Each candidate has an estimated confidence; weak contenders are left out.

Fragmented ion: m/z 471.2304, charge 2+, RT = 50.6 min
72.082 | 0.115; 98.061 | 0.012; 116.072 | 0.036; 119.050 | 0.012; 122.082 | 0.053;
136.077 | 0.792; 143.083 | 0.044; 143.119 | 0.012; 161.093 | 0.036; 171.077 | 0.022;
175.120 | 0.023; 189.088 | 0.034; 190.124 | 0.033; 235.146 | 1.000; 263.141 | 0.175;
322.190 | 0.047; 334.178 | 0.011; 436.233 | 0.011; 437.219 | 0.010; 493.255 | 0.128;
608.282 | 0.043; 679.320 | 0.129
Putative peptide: YVADGGGFR
Match confidence: 0.99
Close rivals: none
Modified residues: none
Elemental formula: C42H60N12O13
Cleavages seen: 6 of 8
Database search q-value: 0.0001
Observed mass: 940.446 Da
Interpreted peaks:
72.082 | 0.115 [V immonium]; 98.061 | 0.012 [unassigned]; 116.072 | 0.036 [unassigned]; 119.050 | 0.012 [unassigned]; 122.082 | 0.053 [unassigned];
136.077 | 0.792 [Y immonium]; 143.083 | 0.044 [unassigned]; 143.119 | 0.012 [unassigned]; 161.093 | 0.036 [unassigned]; 171.077 | 0.022 [unassigned];
175.120 | 0.023 [y1]; 189.088 | 0.034 [unassigned]; 190.124 | 0.033 [unassigned]; 235.146 | 1.000 [a2]; 263.141 | 0.175 [b2];
322.190 | 0.047 [y2]; 334.178 | 0.011 [b3]; 436.233 | 0.011 [y4]; 437.219 | 0.010 [unassigned]; 493.255 | 0.128 [y5];
608.282 | 0.043 [y6]; 679.320 | 0.129 [y7]

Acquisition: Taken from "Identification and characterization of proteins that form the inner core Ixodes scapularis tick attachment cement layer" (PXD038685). The study's record names Ixodes scapularis and Oryctolagus cuniculus. The study identifies proteins forming the inner core layer of Ixodes scapularis attachment cement, aiming to find targets whose disruption would prevent tick feeding. Cement was isolated by laser-capture microdissection from cryosections of rabbit skin biopsies at sites where adult female ticks had been attached for 6 h or 24 h, and proteins were identified by LC-MS/MS, with unfed tick mouthparts used for comparison. The sample: extract: urea protein extract, trypsin digest. Protein digestion was performed with trypsin. The mass spectrometer was Q Exactive HF.